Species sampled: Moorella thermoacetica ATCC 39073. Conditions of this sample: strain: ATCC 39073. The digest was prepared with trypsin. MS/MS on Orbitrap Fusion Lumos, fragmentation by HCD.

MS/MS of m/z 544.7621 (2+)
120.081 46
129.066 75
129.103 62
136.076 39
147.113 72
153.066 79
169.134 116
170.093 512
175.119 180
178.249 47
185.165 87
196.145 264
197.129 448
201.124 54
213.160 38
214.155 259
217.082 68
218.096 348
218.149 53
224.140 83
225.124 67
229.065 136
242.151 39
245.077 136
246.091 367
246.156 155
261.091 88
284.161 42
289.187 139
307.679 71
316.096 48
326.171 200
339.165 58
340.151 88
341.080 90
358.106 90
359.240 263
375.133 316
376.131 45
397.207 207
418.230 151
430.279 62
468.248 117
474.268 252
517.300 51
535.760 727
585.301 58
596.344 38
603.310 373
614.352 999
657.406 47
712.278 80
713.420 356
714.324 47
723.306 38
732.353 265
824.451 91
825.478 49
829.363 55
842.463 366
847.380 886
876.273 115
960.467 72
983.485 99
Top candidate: QIDEEDLAR
Probability: 0.90
Next best: none in contention
Mods: none
Theoretical neutral mass: 1087.5146 Da
Error: -4.5 ppm
Intensity explained: 36%
Bond coverage: 8 of 8
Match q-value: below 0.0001
Observed mass: 1087.510 Da
Order taken from the database: none
Fragment annotation: 175.119 y1, 214.155 a2, 224.140 b2-H2O, 225.124 b2-NH3, 242.151 b2, 246.156 y2, 339.165 b3-H2O, 340.151 b3-NH3, 359.240 y3, 474.268 y4, 535.760 precursor-H2O 2+, 585.301 y5-H2O, 603.310 y5, 712.278 b6-H2O, 732.353 y6, 829.363 y7-H2O, 847.380 y7, 960.467 y8
Another precursor seems to contribute: NMEVPVEAAK (2+, m/z 544.28): 147.113 y1, 218.149 y2, 246.091 b2, 289.187 y3, 375.133 b3, 418.230 y4, 517.300 y5, 614.352 y6, 713.420 y7, 842.463 y8